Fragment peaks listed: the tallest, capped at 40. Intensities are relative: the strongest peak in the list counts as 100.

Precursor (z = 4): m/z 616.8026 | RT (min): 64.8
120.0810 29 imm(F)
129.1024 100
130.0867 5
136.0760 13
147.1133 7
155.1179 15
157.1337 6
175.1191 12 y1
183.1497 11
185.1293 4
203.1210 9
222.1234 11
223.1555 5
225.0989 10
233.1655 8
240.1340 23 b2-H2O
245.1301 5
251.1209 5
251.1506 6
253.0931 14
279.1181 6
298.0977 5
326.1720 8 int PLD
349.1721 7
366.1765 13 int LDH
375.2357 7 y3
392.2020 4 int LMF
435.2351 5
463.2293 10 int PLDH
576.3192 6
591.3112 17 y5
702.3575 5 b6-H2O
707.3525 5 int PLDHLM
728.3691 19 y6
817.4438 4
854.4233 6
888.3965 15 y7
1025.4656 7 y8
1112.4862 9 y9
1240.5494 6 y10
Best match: EKPLDHLMFIQSHC[Carbamidomethyl]HSEISR [fairly high]
Elemental formula: C106H166N32O32S2 | Error: +1.0 ppm | Intensity explained: 41% | Cleavages seen: 8 of 19 | Protein: Plasmid-related membrane protein (PMI2454, B4EWS1) | Location: 324-343 | Taxon: Proteus mirabilis | Observed mass: 2463.181 Da | Order not shown by the fragments: E1-I10, S16-E17, I18-S19

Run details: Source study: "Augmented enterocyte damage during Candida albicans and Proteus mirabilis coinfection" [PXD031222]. The study covers Candida albicans and Proteus mirabilis HI4320. Conditions of this sample: strain: HI4320; medium: KBM cell culture medium; treatment: none (unconditioned medium); time: 5 h. The peptides result from digestion with trypsin. Instrument | Q Exactive HF.